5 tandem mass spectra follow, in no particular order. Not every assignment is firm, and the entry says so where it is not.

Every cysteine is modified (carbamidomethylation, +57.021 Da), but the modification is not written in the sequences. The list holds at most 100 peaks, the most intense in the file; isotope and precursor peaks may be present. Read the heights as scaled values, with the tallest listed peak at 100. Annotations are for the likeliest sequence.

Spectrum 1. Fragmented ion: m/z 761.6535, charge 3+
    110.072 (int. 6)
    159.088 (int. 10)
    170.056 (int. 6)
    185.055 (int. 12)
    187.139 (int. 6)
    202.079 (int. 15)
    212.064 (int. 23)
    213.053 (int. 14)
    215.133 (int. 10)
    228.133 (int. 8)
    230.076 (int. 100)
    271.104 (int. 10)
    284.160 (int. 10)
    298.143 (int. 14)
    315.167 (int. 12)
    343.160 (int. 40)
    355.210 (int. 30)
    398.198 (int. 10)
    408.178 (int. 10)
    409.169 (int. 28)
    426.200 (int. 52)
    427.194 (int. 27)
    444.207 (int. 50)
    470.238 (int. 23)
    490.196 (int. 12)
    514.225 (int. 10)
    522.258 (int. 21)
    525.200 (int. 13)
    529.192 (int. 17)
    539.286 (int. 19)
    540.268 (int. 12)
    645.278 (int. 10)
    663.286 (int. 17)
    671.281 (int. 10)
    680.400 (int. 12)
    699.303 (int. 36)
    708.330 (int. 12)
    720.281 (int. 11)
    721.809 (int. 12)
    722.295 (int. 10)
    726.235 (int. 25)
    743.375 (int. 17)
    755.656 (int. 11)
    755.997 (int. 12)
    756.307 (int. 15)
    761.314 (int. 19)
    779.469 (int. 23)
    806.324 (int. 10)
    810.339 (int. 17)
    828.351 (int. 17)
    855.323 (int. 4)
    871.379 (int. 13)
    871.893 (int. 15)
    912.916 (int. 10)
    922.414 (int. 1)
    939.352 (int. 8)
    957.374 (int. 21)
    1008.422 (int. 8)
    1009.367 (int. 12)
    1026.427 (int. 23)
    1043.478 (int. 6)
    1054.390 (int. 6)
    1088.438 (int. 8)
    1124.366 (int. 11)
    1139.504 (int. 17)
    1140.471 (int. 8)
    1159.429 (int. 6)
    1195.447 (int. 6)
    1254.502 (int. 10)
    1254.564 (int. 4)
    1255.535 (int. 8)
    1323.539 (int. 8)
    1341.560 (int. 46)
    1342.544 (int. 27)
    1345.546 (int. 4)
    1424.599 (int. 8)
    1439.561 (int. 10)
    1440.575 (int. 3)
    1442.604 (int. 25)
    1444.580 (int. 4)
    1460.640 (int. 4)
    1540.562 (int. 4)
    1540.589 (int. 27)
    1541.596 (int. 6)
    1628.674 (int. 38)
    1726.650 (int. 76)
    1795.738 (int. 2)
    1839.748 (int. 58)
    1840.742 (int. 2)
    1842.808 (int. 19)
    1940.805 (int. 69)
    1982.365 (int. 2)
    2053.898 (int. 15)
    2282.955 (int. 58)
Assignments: 355.210 is y3 | 470.238 is y4 | 699.303 is y7 | 828.351 is y8 | 957.374 is y9 | 1439.561 is y13 | 720.281 is y13^2+ | 1540.589 is y14 | 1726.650 is y15 | 1839.748 is y16 | 1940.805 is y17 | 2053.898 is y18 | 230.076 is b2 | 343.160 is b3 | 444.207 is b4 | 743.375 is b6 | 810.339 is y8-18 | 1026.427 is y10-98 | 1139.504 is y11-98 | 1254.502 is y12-98 | 1341.560 is y13-98 | 671.281 is y13-98^2+ | 1442.604 is y14-98 | 721.809 is y14-98^2+ | 1628.674 is y15-98 | 855.323 is y15-17^2+ | 871.379 is y16-98^2+ | 1842.808 is y17-98 | 212.064 is b2-18 | 213.053 is b2-17 | 426.200 is b4-18 | 539.286 is b5-18 | 540.268 is b5-17 | 1795.738 is b16-18 | 202.079 is a2 | 315.167 is a3 | 755.656 is precursor-18^3+ | 2282.955 is precursor | 228.133 is int NL | 490.196 is int WTSD | 110.072 is imm. H | 755.997 is precursor-18^3+ isotope | 1440.575 is y13 isotope | 1541.596 is y14 isotope | 1840.742 is y16 isotope
Proposed peptides:
#1 DNLTLWTSDIS[Phospho]EEGGDDAHK (confidence 95%)
PTMs: phosphorylation on S11
Molecular formula: C92H140N25O41P
Calculated monoisotopic mass: 2281.9376 Da
Matched intensity: 67%
Bonds covered: 11 of 19

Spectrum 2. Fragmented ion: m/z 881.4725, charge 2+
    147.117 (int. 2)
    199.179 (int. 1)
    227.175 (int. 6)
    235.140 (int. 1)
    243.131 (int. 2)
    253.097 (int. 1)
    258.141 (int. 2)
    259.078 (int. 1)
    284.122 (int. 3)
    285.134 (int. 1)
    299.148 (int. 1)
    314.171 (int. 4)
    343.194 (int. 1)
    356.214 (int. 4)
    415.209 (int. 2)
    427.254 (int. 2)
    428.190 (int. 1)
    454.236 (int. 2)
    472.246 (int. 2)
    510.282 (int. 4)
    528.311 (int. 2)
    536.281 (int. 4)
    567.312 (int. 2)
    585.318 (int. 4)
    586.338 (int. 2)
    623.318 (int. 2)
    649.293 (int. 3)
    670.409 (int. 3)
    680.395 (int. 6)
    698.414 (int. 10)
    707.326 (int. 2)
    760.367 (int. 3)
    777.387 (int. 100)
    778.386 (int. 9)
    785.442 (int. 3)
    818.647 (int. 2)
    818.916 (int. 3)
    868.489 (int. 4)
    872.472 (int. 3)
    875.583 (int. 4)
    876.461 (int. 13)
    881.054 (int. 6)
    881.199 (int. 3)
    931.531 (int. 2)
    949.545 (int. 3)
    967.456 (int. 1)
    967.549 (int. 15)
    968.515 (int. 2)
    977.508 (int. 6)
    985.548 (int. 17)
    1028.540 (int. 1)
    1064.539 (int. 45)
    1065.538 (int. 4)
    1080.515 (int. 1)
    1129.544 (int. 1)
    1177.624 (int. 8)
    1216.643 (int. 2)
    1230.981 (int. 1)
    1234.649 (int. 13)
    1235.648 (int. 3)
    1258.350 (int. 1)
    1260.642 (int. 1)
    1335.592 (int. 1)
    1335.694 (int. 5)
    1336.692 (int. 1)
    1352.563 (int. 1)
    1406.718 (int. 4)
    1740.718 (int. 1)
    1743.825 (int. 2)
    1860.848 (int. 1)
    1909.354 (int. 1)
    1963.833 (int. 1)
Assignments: 536.281 is y5 | 623.318 is y6 | 777.387 is y8 | 876.461 is y9 | 977.508 is y10 | 1064.539 is y11 | 1177.624 is y12 | 1234.649 is y13 | 1335.694 is y14 | 1406.718 is y15 | 227.175 is b2 | 356.214 is b3 | 427.254 is b4 | 528.311 is b5 | 585.318 is b6 | 698.414 is b7 | 785.442 is b8 | 985.548 is b10 | 258.141 is y2-17 | 760.367 is y8-17 | 1216.643 is y13-18 | 510.282 is b5-18 | 567.312 is b6-18 | 680.395 is b7-18 | 868.489 is b9-18 | 967.549 is b10-18 | 199.179 is a2 | 872.472 is precursor-18^2+ | 314.171 is int LEA | 778.386 is y8 isotope | 1065.538 is y11 isotope | 1235.648 is y13 isotope | 1336.692 is y14 isotope
Proposed peptides:
#1 LLEATGISTVPGSGFGQK (confidence 99%)
PTMs: none
Molecular formula: C78H128N20O26
Calculated monoisotopic mass: 1760.9309 Da
Matched intensity: 82%
Bonds covered: 11 of 17
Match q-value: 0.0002

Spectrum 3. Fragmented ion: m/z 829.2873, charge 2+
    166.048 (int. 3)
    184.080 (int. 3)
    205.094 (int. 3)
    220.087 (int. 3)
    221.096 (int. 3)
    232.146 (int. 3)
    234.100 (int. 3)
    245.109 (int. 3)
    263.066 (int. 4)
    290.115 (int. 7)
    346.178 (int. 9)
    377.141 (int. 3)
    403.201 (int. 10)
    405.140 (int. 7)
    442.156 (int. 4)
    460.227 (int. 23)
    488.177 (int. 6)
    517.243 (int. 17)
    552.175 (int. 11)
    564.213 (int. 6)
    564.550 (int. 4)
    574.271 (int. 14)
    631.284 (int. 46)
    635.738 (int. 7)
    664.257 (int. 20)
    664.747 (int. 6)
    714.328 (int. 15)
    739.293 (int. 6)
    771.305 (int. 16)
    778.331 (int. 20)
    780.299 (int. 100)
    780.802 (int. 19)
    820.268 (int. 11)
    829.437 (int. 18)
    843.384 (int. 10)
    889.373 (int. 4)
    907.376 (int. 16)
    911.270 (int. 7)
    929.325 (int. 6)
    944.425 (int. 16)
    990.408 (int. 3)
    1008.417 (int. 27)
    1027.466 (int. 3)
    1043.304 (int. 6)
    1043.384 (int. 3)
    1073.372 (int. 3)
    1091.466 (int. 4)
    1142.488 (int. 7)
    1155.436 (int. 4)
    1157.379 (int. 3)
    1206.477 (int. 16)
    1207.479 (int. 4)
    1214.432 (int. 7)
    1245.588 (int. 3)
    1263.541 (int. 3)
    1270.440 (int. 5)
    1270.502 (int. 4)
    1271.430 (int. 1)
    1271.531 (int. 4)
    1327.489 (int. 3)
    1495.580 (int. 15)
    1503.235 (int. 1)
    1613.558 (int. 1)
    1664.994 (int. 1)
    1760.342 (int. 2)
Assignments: 346.178 is y4 | 403.201 is y5 | 460.227 is y6 | 517.243 is y7 | 574.271 is y8 | 631.284 is y9 | 778.331 is y10 | 907.376 is y11 | 1008.417 is y12 | 1155.436 is y13 | 1270.502 is y14 | 635.738 is y14^2+ | 1327.489 is y15 | 664.257 is y15^2+ | 714.328 is y10-64 | 889.373 is y11-18 | 990.408 is y12-18 | 1206.477 is y14-64 | 290.115 is b3-98 | 405.140 is b4-98 | 552.175 is b5-98 | 1157.379 is b12-98 | 1214.432 is b13-98 | 780.299 is precursor-98^2+ | 820.268 is precursor-18^2+ | 263.066 is int DM[Oxidation] | 780.802 is precursor-98^2+ isotope | 1207.479 is y14-64 isotope
Proposed peptides:
#1 S[Phospho]YGDM[Oxidation]TEM[Oxidation]GGGGGGGGR (confidence 99%)
PTMs: phosphorylation on S1, oxidation on M5 and oxidation on M8
Molecular formula: C59H93N20O30PS2
Calculated monoisotopic mass: 1656.5546 Da
Matched intensity: 69%
Bonds covered: 12 of 16
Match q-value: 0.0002

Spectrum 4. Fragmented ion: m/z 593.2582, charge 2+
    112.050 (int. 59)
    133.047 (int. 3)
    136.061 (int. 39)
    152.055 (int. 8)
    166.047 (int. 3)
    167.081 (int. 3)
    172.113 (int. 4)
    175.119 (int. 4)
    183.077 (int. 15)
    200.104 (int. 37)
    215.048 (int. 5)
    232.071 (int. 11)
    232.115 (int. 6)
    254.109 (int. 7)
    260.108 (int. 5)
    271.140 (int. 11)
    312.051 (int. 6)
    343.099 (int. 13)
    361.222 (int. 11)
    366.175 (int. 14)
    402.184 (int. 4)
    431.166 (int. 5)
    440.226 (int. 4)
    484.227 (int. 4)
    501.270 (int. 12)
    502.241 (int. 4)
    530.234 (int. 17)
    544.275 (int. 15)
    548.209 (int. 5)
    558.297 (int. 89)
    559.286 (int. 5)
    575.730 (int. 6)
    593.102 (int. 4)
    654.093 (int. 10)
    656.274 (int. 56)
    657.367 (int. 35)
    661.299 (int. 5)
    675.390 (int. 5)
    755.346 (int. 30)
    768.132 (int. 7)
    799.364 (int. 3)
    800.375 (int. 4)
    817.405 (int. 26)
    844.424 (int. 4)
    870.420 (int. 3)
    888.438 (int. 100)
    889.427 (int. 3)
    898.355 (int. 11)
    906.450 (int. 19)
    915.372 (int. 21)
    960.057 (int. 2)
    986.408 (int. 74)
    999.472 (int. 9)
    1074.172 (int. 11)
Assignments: 175.119 is y1 | 361.222 is y3 | 656.274 is y6 | 755.346 is y7 | 915.372 is y8 | 986.408 is y9 | 200.104 is b2 | 271.140 is b3 | 431.166 is b4 | 530.234 is b5 | 501.270 is y5-98 | 558.297 is y6-98 | 657.367 is y7-98 | 817.405 is y8-98 | 898.355 is y8-17 | 888.438 is y9-98 | 183.077 is b2-17 | 254.109 is b3-17 | 502.241 is a5 | 544.275 is precursor-98^2+
Proposed peptides:
#1 AQACVGGT[Phospho]SVR (confidence 80%)
#2 AQACVGGTS[Phospho]VR (confidence 15%)
The fragments leave the site open.

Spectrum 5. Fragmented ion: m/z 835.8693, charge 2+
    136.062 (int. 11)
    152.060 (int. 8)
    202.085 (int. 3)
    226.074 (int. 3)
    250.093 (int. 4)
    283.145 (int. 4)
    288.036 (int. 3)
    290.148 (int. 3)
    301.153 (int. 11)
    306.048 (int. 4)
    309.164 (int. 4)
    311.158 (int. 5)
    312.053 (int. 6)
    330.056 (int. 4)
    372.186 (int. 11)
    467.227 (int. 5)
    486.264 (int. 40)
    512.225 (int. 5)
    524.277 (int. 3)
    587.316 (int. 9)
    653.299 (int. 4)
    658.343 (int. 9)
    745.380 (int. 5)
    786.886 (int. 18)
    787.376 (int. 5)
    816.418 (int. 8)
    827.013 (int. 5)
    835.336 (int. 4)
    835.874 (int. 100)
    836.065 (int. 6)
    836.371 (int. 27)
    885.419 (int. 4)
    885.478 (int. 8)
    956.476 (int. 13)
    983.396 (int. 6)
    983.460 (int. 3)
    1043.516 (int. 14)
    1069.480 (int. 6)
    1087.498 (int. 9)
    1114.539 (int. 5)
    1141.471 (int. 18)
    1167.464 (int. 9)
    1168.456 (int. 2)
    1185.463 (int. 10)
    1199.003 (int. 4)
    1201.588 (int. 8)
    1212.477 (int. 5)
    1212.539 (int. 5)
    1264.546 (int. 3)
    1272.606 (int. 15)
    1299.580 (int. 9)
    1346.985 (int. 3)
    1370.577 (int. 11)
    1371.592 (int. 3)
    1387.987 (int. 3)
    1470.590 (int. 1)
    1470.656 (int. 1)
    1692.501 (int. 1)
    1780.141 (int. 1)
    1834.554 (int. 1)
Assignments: 290.148 is y2 | 486.264 is y4 | 587.316 is y5 | 658.343 is y6 | 745.380 is y7 | 816.418 is y8 | 983.396 is y9 | 1141.471 is y11 | 1212.539 is y12 | 1299.580 is y13 | 1370.577 is y14 | 202.085 is b2 | 301.153 is b3 | 372.186 is b4 | 1185.463 is b13 | 956.476 is y10-98 | 1043.516 is y11-98 | 1114.539 is y12-98 | 1201.588 is y13-98 | 1272.606 is y14-98 | 283.145 is b3-18 | 1087.498 is b13-98 | 1167.464 is b13-18 | 786.886 is precursor-98^2+ | 835.874 is precursor^2+ | 836.371 is precursor^2+ isotope
Proposed peptides:
#1 NSVASASAS[Phospho]ASATPVDR (confidence 95%)
PTMs: phosphorylation on S9
Molecular formula: C63H108N21O30P
Calculated monoisotopic mass: 1669.7309 Da
Matched intensity: 74%
Bonds covered: 12 of 16

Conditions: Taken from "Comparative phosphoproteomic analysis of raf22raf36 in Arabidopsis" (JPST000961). The sample under study is from Arabidopsis thaliana. Phosphopeptide-enriched protein digests from Arabidopsis plants analysed by LC-MS/MS on a TripleTOF 5600. The peptides result from digestion with trypsin. Analysis was carried out on TripleTOF 5600.